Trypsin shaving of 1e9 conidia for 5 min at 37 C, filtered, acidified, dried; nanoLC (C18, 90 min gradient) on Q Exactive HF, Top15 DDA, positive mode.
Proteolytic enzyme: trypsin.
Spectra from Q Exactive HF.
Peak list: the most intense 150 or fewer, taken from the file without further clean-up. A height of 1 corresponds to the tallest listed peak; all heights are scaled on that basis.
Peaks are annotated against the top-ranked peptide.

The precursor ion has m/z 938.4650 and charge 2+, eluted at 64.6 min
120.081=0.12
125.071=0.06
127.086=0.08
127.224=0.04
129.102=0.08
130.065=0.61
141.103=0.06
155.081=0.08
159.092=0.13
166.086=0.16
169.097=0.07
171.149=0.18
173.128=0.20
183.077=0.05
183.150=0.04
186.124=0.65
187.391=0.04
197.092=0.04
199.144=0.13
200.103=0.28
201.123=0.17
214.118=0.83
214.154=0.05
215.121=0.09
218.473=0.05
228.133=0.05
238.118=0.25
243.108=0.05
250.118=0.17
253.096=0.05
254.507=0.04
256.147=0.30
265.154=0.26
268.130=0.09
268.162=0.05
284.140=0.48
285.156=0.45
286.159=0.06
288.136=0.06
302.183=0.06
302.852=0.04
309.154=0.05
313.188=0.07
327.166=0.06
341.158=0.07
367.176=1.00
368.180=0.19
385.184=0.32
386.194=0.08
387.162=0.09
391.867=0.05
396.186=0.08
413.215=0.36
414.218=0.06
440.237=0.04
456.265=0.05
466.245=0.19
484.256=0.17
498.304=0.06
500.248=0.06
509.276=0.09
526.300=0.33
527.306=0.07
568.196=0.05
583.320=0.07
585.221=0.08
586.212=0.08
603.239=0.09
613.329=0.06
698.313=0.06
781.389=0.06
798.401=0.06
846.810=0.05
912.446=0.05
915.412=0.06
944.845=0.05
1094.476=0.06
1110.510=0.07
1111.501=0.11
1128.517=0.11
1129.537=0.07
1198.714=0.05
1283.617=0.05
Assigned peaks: 166.086: y1, 265.154: y2, 214.118: b2, 285.156: b3, 413.215: b4, 526.300: b5, 613.329: b6, 798.401: b8, 912.446: b9, 1128.517: b11, 197.092: b2-NH3, 268.130: b3-NH3, 396.186: b4-NH3, 509.276: b5-NH3, 781.389: b8-NH3, 1110.510: b11-H2O, 1111.501: b11-NH3, 186.124: a2, 498.304: a5, 313.188: internal AQI, 367.176: internal PWT-H2O, 385.184: internal PWT, 387.162: internal SGQN, 484.256: internal PWTV, 583.320: internal PWTVV, 120.081: Imm-F, 159.092: Imm-W, 215.121: b2+i, 286.159: b3+i, 368.180: internal PWT-H2O+i, 414.218: b4+i, 527.306: b5+i
Candidate: NVAQISGQNSEPWTVVF (confidence 99%)
PTMs: none
Backbone bonds with an ion: 10 of 16
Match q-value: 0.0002
Neutral mass: 1874.915 Da
Cleavage: one end was not made by the enzyme